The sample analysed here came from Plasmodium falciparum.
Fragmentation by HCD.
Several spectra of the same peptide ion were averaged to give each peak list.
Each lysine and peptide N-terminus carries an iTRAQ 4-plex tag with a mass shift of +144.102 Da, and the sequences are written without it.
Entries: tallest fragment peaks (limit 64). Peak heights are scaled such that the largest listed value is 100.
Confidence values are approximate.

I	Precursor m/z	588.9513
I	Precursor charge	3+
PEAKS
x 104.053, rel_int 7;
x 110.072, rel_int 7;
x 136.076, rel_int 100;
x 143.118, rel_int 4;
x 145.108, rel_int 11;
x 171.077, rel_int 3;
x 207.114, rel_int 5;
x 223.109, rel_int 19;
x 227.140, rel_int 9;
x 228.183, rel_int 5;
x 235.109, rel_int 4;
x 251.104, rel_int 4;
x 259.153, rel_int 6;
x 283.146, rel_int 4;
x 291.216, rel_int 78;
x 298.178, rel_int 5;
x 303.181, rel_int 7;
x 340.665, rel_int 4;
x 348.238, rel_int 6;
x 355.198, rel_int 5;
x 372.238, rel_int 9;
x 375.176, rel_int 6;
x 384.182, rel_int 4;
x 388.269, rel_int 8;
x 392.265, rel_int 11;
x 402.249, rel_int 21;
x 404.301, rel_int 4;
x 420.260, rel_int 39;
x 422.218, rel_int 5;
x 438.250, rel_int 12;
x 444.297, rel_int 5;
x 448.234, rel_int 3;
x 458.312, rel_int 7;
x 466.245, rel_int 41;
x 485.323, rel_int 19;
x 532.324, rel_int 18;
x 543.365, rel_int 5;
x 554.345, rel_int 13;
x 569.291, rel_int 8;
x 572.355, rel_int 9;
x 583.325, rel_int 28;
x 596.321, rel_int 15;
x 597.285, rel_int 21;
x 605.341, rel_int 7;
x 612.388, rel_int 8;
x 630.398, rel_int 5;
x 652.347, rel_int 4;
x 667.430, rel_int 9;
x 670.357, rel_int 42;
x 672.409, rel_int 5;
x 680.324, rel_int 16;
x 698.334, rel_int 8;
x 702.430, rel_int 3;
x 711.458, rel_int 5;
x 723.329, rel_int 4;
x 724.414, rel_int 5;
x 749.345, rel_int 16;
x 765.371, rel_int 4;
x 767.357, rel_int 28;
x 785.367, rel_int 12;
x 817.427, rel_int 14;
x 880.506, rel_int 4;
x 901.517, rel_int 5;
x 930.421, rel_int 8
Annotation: y1+ +K (291.216); y2+ +E (420.260); y3+ +Y (583.325); y4+ +S (670.357); y5+ +F (817.427); b2+ +GT (303.181); b3+ +Y (466.245); b4+ +M (597.285); b5+ +T (698.334); b6+ +S (785.367); y2-H2O+ (402.249); y4-H2O+ (652.347); y10-NH3++ (723.329); b3-H2O+ (448.234); b5-H2O+ (680.324); b6-H2O+ (767.357); b7-H2O+ (930.421); a3+ (438.250); a4+ (569.291); internal FS-CO (207.114); internal SY-CO (223.109); internal FS (235.109); internal SY (251.104); imm. M (104.053); imm. Y (136.076); tag ion (145.108)
Leading candidate: GTYMTSYFSYEK
Estimated probability: 99%
Monoisotopic mass: 1763.8320 Da